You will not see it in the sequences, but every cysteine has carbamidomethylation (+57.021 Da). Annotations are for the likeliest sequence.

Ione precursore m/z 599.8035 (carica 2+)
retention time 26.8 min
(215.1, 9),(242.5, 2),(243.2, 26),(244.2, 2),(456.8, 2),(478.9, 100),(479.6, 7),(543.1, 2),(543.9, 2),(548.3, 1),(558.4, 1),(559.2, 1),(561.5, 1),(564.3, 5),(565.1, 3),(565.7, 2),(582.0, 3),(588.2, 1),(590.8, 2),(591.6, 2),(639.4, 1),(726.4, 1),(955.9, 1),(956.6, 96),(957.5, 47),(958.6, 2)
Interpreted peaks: 956.6 is y8, 478.9 is y8++, 243.2 is b2, 639.4 is b6, 726.4 is b7, 215.1 is a2, 590.8 is p-H2O++, 957.5 is y8 iso1
Proposed peptide: IEPADISYYK [0.90]
Modified residues: none; Molecular formula: C56H83N11O18; Bond coverage: 3 of 9; Neutral mass: 1197.592 Da; Order taken from the database: I1-E2, P3-I6, Y8-K10

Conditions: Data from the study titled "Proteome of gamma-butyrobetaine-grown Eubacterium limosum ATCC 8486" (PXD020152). The sample is from Eubacterium limosum. Recorded for this sample: strain: ATCC 8486; genome: CP019962.1; material: cells; treatment: gamma-butyrobetaine as growth substrate; dose: 50 mM; medium: defined anaerobic low salt medium. Proteins were proteolysed with trypsin. Measurements were performed with Orbitrap Fusion as the instrument. Low-resolution MS/MS; allow 0.5 m/z on fragment masses.